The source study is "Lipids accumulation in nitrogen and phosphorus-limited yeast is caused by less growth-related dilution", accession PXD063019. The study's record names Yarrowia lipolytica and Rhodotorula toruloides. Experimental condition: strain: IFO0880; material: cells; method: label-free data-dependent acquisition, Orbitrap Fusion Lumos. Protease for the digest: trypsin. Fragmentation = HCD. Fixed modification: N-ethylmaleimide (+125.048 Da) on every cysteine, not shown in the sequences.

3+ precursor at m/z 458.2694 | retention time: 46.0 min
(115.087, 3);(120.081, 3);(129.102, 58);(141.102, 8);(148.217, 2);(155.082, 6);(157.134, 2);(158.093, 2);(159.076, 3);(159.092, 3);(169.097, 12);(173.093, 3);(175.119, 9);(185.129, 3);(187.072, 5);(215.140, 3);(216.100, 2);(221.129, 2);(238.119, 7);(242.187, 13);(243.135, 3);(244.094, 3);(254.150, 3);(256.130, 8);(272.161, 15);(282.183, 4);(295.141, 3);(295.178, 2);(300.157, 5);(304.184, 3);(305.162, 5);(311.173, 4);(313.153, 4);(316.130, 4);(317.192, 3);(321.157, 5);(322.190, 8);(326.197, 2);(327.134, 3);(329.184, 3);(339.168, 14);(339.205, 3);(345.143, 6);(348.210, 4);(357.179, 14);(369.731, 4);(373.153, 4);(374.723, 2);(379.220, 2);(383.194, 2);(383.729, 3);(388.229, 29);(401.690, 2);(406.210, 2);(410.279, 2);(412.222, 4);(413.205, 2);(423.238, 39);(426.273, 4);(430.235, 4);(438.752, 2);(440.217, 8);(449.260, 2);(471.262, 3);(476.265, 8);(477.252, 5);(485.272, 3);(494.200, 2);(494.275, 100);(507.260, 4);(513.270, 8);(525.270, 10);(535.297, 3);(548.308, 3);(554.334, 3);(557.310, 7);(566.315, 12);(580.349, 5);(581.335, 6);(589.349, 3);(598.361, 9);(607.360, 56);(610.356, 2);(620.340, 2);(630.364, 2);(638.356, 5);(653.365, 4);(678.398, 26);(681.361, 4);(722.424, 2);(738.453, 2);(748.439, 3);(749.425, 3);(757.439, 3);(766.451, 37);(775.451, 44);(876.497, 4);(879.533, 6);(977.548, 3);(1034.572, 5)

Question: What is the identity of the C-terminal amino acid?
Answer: Arginine (R)

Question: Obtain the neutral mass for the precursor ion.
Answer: It is 1371.786 Da, since (m/z − 1.00728) × 3 gives that value.

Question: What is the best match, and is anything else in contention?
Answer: {"LKPGTTPAIATFR": "99%"}

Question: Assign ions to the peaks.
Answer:
immonium F	120.081
PA-CO internal	141.102
PG internal	155.082
AI-CO internal	157.134
y1-NH3	158.093
GT internal	159.076
PA internal	169.097
AT internal	173.093
y1	175.119
AI internal	185.129
PGT-H2O internal	238.119
b2	242.187
PGT internal	256.130
PAI internal	282.183
y5-H2O++	295.178
TTP internal	300.157
y5++	304.184
y2-NH3	305.162
y2	322.190
b7-H2O++	339.205
b7++	348.210
PGTT internal	357.179
b8-H2O++	374.723
y7-H2O++	379.220
b8++	383.729
y7++	388.229
y3-NH3	406.210
y3	423.238
y8-NH3++	430.235
y8++	438.752
y4-H2O	476.265
y4-NH3	477.252
y4	494.275
PGTTPA internal	525.270
y11-H2O++	557.310
y11++	566.315
b6-H2O	580.349
b6-NH3	581.335
y5-H2O	589.349
b6	598.361
y5	607.360
y12++	630.364
y6	678.398
a8	738.453
b8-H2O	748.439
b8-NH3	749.425
y7-H2O	757.439
b8	766.451
y7	775.451
y8	876.497
b9	879.533
y9	977.548
y10	1034.572